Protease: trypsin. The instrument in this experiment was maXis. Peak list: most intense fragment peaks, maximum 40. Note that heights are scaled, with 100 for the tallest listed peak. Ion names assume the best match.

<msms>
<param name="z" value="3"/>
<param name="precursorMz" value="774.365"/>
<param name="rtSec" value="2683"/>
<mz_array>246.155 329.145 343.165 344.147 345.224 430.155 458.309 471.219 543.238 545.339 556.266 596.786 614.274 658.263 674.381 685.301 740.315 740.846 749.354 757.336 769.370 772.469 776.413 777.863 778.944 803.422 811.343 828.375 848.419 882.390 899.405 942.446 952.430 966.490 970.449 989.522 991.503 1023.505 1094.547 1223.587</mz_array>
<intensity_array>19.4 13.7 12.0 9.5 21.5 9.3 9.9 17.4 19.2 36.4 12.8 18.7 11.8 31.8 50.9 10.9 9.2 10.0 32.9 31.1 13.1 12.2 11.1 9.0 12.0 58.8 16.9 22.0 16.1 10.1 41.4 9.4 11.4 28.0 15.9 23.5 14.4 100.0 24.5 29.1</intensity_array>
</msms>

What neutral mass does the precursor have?
In daltons, 2320.073, from (m/z − 1.00728) × 3.

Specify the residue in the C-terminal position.
R, arginine.

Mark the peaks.
  246.155 y2 +AR
  345.224 y3 +V
  458.309 y4 +L
  545.339 y5 +S
  674.381 y6 +E
  803.422 y7 +E
  966.490 y8 +Y
  1023.505 y9 +G
  1094.547 y10 +A
  1223.587 y11 +E
  430.155 b4
  543.238 b5 +L
  658.263 b6 +D
  757.336 b7 +V
  828.375 b8 +A
  899.405 b9 +A
  970.449 b10 +A
  740.315 b7-NH3
  811.343 b8-NH3
  882.390 b9-NH3
  952.430 b10-H2O
  942.446 a10
  329.145 internal AQE
  344.147 internal DLD

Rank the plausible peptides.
{"AENDLDVAAAQEAGYEESLVAR": "99%"}

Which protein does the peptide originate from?
Delta-1-pyrroline-5-carboxylate synthase B (P5CSB, P54888), residues 337 to 358; the same sequence is also encoded elsewhere (other genes: 2).